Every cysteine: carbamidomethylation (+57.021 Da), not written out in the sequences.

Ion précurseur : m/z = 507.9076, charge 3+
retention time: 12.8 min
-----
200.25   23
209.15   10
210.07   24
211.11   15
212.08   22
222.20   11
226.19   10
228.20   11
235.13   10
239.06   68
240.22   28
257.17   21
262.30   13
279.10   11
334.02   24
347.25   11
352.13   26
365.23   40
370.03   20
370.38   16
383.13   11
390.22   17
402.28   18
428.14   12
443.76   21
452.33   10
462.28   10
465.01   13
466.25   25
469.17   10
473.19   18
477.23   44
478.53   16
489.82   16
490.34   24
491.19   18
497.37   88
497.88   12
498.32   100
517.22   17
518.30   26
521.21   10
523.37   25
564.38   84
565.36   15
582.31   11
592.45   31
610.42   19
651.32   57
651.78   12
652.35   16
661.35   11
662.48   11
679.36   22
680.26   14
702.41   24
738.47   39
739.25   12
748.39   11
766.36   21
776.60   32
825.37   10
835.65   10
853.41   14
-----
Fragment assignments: y6 at 564.38, y7 at 651.32, y5 at 477.23, b3 at 365.23, y8 at 738.47, b5 or b11++ at 523.37, b4 at 466.25, a2 at 200.25, b7-H2O or b15-H2O++ at 679.36, y8++ at 370.03, b6 at 610.42, y4 at 390.22, y6 isotope at 565.36, b5++ at 262.30, b2 at 228.20, b3-H2O at 347.25, y9 at 825.37
Best candidate: NIHTGSSSSSSSGSVK
Match confidence: 99%
Also possible: nothing close
Modified residues: none | Formula: C59H100N20O27 | Theoretical neutral mass: 1520.7067 Da | Mass error: -3.7 ppm | Share of listed intensity explained: 33% | Backbone bonds with an ion: 11 of 15 | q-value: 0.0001 | Residues whose order the peaks leave open: N1-I2, G13-K16

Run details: The origin of the sample is Homo sapiens. The sample was digested using trypsin. Precursors were fragmented using HCD. MS2 resolution: low (0.5 m/z tolerance).